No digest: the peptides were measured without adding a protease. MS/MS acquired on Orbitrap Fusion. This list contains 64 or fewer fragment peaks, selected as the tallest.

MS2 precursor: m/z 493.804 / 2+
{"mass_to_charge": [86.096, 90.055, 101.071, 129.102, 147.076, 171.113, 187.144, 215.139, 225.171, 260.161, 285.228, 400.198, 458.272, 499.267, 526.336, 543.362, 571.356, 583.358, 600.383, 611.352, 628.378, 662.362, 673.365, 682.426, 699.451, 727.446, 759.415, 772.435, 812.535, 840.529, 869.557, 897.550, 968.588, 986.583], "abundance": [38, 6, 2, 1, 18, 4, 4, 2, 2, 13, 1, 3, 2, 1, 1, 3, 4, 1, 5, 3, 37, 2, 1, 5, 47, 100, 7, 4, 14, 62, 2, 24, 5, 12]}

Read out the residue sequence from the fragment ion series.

At charge 2+, a precursor m/z of 493.804 gives a neutral mass of 985.593 Da.

y series, read from the C-terminus, beginning at water plus a proton (19.018):
y1 90.055: +71.037 = A
y2 147.076: +57.021 = G
y3 260.161: +113.085 = L/I
Difference between MH+ and the last y ion: 726.44 = an unresolved gap

In the b series, reading runs from the N-terminus and begins at a proton (1.007):
b ion 458.272: +457.265 = an unresolved gap
b ion 571.356: +113.084 = L/I
b ion 628.378: +57.022 = G
b ion 727.446: +99.068 = V
b ion 840.529: +113.083 = L/I
b ion 897.550: +57.021 = G
Remaining mass between the last b ion and MH+ - H2O: 71.04 = A

That gives (457.265 Da)LGVLGA; these steps do not settle the rest. Read L as L or I.

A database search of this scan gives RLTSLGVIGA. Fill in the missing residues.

Gap 457.265 -> RLTS (457.265)
Total: 985.592 Da calculated, 985.593 Da from the precursor.

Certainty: 99%
Assignments: 86.096 -> imm L/I; 90.055 -> y1; 147.076 -> y2; 171.113 -> LG internal; 187.144 -> LT-CO internal; 215.139 -> LT internal; 260.161 -> y3; 458.272 -> b4; 543.362 -> a5; 571.356 -> b5; 600.383 -> a6; 611.352 -> b6-NH3; 628.378 -> b6; 699.451 -> a7; 727.446 -> b7; 812.535 -> a8; 840.529 -> b8; 869.557 -> a9; 897.550 -> b9